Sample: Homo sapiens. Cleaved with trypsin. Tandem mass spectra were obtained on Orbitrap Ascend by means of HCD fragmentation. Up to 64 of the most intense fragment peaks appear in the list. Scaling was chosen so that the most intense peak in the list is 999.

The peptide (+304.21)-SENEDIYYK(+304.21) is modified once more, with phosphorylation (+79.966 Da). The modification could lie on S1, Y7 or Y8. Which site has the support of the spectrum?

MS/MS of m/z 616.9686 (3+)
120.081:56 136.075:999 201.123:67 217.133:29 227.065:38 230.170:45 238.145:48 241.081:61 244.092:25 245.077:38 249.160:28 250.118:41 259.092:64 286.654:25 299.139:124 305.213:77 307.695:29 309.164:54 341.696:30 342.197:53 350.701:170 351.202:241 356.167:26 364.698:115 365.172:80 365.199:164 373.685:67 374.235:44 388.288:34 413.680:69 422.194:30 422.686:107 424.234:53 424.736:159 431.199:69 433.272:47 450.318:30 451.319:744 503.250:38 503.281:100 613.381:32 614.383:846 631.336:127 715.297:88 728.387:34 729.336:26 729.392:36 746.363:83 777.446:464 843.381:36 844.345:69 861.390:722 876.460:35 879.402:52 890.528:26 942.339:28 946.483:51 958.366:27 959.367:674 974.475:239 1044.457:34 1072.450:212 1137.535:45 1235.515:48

S1, not Y7, is consistent with y3 at 777.446, b5 at 959.367 and b6 at 1072.450. The modification must be on S1, not on Y8, to fit y2 at 614.383, y3 at 777.446 and b5 at 959.367. The answer is S1, corresponding to (+304.21)-S(+79.97)ENEDIYYK(+304.21).

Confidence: 99%
Fragment annotation: 136.08 (immonium Y), 227.07 (int ED-H2O), 244.09 (int EN), 245.08 (int ED), 305.21 (cleaved tag), 307.70 (y2 2+), 451.32 (y1), 503.28 (y5 2+), 614.38 (y2), 715.30 (b3), 746.36 (b4-H3PO4), 777.45 (y3), 844.35 (b4), 861.39 (b5-H3PO4), 890.53 (y4), 942.34 (b5-NH3), 959.37 (b5), 974.48 (b6-H3PO4), 1044.46 (a6), 1072.45 (b6), 1137.54 (b7-H3PO4), 1235.52 (b7)